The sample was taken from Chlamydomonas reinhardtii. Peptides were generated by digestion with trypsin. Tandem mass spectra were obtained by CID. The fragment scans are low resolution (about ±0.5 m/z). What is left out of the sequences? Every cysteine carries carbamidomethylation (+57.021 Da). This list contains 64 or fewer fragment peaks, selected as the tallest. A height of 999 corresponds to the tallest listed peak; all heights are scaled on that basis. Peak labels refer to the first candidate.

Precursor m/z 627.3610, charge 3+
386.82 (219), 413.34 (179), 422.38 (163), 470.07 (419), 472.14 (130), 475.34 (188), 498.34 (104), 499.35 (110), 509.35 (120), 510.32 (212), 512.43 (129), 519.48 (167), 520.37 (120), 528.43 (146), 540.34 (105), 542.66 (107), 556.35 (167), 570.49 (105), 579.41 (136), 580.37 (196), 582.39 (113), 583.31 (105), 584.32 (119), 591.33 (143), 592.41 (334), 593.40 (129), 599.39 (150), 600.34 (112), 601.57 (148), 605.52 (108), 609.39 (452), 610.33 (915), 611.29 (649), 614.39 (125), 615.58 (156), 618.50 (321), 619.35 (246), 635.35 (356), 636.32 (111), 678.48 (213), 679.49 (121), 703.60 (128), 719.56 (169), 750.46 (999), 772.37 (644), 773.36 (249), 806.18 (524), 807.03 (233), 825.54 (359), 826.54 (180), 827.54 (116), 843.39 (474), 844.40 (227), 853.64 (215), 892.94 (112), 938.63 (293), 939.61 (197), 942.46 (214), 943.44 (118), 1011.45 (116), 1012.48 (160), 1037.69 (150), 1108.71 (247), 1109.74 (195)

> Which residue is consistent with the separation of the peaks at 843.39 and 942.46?
The step is 99.07; valine (V) has residue mass 99.07 and matches it.

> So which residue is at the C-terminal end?
Residue: arginine (R).

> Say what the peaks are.
386.82,y6++
422.38,y7++
470.07,b8++
475.34,y4
519.48,b9++ or y9-H2O++
528.43,y9++
579.41,b5
635.35,y5
636.32,y5 isotope
678.48,b6
679.49,b6 isotope
703.60,b12++
772.37,y6
773.36,y6 isotope
806.18,y14++
825.54,b7
826.54,b7 isotope
843.39,y7
844.40,y7 isotope
853.64,b15++
938.63,b8
939.61,b8 isotope
942.46,y8
943.44,y8 isotope
1037.69,b9
1108.71,b10
1109.74,b10 isotope

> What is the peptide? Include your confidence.
LRPVIVFLVAHCTAQR
Est. probability: 99%
Close rivals: nothing close

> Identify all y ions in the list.
y4, y5, y6, y7, y8, y9 and y14.

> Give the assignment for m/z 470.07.
m/z 470.07, ion b8++, the first 8 residues (LRPVIVFL), charge 2+.

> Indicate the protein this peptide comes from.
Uncharacterized protein (CHLRE_13g565650v5, A8HRQ4), residues 116 to 131.

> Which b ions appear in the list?
b5, b6, b7, b8, b9, b10, b12 and b15.